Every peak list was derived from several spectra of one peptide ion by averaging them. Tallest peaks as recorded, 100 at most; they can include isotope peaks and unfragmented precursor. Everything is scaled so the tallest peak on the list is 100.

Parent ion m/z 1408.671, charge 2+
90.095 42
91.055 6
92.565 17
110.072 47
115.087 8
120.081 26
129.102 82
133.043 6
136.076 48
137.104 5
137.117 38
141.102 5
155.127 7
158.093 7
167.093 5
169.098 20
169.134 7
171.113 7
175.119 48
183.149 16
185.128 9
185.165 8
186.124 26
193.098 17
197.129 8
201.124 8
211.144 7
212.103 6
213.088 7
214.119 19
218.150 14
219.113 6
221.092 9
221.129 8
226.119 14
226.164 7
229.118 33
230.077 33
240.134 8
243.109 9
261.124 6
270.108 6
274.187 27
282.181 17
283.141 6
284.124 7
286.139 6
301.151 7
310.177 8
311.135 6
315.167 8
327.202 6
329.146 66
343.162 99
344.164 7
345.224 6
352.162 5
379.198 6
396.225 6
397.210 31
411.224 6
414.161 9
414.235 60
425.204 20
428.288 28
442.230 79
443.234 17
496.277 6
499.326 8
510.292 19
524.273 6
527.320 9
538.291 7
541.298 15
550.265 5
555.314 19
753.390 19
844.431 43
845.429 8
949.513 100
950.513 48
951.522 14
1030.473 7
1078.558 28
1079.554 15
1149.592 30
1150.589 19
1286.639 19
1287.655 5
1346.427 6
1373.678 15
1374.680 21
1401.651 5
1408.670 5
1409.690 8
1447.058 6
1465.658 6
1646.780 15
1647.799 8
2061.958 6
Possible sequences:
- IDNVLVCPNSN[+0.9840]C[+57.0215]ISHAEPVSSSFAVR	55%
- IDNVLVCPN[+0.9840]SNC[+57.0215]ISHAEPVSSSFAVR	45%
The peaks do not settle the modification site.
Source protein: Aspartate carbamoyltransferase regulatory chain (pyrI, P0A7F3) | Location: 103-128
Ions assigned (best match): 110.072: H immonium | 120.081: F immonium | 133.043: C(cam) immonium | 158.093: y1-NH3 | 175.119: y1 | 201.124: a2 | 229.118: b2 | 274.187: y2 | 315.167: a3 | 327.202: int NVL | 329.146: int DNV | 343.162: b3 | 344.164: b3 13C | 345.224: y3 | 397.210: int AEPV | 414.161: int PNSN[+0.9840] | 414.235: a4 | 425.204: b4-NH3 | 442.230: b4 | 443.234: b4 13C | 527.320: a5 | 538.291: b5-NH3 | 555.314: b5 | 753.390: y7 | 949.513: y9 | 950.513: y9 13C | 951.522: y9 13C2 | 1030.473: y19(2+) | 1078.558: y10 | 1079.554: y10 13C | 1149.592: y11 | 1150.589: y11 13C | 1286.639: y12 | 1287.655: y12 13C | 1373.678: y13 | 1374.680: y13 13C | 1408.670: p(2+) | 1646.780: y15 | 1647.799: y15 13C

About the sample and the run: Material from Escherichia coli was analysed. The peptide ions were fragmented by HCD.